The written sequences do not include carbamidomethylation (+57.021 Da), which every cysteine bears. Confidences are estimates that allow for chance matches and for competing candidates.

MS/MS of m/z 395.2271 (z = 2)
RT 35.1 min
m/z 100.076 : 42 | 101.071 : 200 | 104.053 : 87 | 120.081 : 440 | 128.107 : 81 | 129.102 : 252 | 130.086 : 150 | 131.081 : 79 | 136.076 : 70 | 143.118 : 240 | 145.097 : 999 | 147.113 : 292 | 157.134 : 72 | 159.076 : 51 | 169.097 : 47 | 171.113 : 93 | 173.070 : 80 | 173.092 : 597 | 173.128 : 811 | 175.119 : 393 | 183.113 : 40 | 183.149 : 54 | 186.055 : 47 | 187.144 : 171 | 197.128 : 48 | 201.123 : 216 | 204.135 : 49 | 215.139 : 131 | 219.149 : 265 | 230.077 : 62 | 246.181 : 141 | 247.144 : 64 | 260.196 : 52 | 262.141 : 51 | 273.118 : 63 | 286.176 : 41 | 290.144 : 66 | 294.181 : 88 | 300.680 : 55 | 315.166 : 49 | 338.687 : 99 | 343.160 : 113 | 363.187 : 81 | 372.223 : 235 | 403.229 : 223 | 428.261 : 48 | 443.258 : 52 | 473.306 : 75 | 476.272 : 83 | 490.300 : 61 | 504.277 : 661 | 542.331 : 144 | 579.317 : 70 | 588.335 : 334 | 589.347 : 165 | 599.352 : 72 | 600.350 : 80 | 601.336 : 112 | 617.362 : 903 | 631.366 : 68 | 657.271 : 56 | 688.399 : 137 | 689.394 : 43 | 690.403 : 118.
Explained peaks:
| m/z | ion |
|---|---|
| 175.119 | y1+ +R |
| 290.144 | y2+ +D |
| 403.229 | y3+ +L |
| 504.277 | y4+ +T |
| 617.362 | y5+ +L |
| 688.399 | y6+ +A |
| 173.092 | b2+ +TA |
| 286.176 | b3+ +L |
| 273.118 | y2-NH3+ |
| 599.352 | y5-H2O+ |
| 145.097 | a2+ |
Peptide matches: {"TALTLDR": 0.95}
Theoretical neutral mass: 788.4392 Da
Bond coverage: 6 of 6
Measured neutral mass: 788.440 Da
Stretches of unproven order: none

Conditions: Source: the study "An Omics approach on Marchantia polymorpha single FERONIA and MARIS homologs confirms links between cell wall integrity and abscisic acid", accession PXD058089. Organism of origin: Marchantia polymorpha. The sample: run type: fraction series; material: thallus with rhizoids; pooled conditions: Tak-1, Tak-2, Mpfer-1, Mpmri-1; extract: strong cation exchange fractionation; fraction: SCX fraction 5. Enzyme: trypsin. Instrument: Q Exactive Plus (fragmentation by HCD).